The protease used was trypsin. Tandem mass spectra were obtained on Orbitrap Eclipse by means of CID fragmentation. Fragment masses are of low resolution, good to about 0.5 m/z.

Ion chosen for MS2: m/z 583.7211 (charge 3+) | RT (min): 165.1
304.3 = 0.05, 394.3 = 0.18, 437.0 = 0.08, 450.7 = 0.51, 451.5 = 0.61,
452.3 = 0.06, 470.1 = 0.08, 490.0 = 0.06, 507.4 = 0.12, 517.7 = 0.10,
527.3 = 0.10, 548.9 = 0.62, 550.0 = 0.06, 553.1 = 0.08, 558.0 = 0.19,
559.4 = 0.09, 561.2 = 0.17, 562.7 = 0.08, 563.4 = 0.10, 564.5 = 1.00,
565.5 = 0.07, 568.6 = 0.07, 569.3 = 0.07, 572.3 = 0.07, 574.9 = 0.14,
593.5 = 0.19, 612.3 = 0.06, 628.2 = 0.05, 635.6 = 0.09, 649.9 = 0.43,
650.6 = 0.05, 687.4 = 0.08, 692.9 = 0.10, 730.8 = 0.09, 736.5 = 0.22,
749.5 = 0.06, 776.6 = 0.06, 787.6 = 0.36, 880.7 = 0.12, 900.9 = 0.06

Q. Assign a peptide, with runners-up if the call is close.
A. [+304.2071]-IAIQGIITAIK[+304.2071], 99%

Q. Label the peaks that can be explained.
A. 451.5 y_1 +K[+304.2071] | 564.5 y_2 +I | 635.6 y_3 +A | 736.5 y_4 +T | 730.8 b_4 | 787.6 b_5 +G | 394.3 b_5^2+ | 900.9 b_6 +I | 450.7 b_6^2+ | 507.4 b_7^2+ +I | 558.0 b_8^2+ +T | 593.5 b_9^2+ +A | 649.9 b_10^2+ +I | 548.9 b_8-18^2+ | 452.3 y_1 isotope | 565.5 y_2 isotope

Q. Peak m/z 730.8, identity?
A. The peak at m/z 730.8 belongs to b_4, i.e. the first 4 residues (IAIQ), charge 1+.